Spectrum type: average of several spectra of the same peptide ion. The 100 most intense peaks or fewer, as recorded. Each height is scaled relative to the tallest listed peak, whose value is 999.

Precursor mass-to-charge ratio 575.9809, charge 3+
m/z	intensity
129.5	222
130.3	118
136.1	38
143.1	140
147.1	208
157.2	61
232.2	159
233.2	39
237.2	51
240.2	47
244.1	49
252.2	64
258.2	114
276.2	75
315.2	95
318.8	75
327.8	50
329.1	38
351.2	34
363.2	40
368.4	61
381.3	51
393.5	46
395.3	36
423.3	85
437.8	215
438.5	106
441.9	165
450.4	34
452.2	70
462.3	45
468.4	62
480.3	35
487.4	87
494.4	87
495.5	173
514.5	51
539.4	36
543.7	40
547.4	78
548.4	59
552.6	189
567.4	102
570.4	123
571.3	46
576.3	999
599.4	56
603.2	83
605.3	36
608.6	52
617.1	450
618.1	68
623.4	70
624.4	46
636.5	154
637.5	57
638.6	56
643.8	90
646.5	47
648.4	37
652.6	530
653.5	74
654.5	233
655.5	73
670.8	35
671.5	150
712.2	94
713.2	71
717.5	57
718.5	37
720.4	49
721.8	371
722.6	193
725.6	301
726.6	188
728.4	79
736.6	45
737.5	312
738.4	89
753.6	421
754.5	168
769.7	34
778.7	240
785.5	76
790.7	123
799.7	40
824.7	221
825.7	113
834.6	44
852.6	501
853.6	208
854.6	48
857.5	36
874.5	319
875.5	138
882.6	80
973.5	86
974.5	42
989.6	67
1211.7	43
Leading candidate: RPLTVSVVHNEAFEK
ID confidence: near certain, 99%
Other candidates: none
Modified residues: none | Formula: C77H124N22O23 | Intensity explained: 48% | Backbone bonds with an ion: 12 of 14 | Order not shown by the fragments: P2-T4
Fragment matches:
* 147.1 = y1
* 237.2 = b2-NH3
* 258.2 = y2-H2O
* 276.2 = y2
* 327.8 = b6^2
* 368.4 = b7-H2O^2
* 423.3 = y3
* 437.8 = y7^2
* 450.4 = b4-H2O
* 468.4 = b4
* 487.4 = y8^2
* 494.4 = y4
* 495.5 = b9^2
* 539.4 = a5
* 552.6 = b10^2
* 567.4 = b5
* 605.3 = y5-H2O
* 617.1 = b11^2
* 623.4 = y5
* 636.5 = b6-H2O
* 652.6 = b12^2
* 654.5 = b6
* 655.5 = b6 iso1
* 720.4 = y6-NH3
* 737.5 = y6
* 738.4 = y6 iso1
* 753.6 = b7
* 754.5 = b7 iso1
* 785.5 = y14^2
* 790.7 = b14^2
* 834.6 = b8-H2O
* 852.6 = b8
* 853.6 = b8 iso1
* 857.5 = y7-NH3
* 874.5 = y7
* 875.5 = y7 iso1
* 973.5 = y8
* 974.5 = y8 iso1
* 989.6 = b9

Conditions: Sampled organism(s): Zea mays. Fragment ions were generated by HCD. MS2 resolution: low (0.5 m/z tolerance).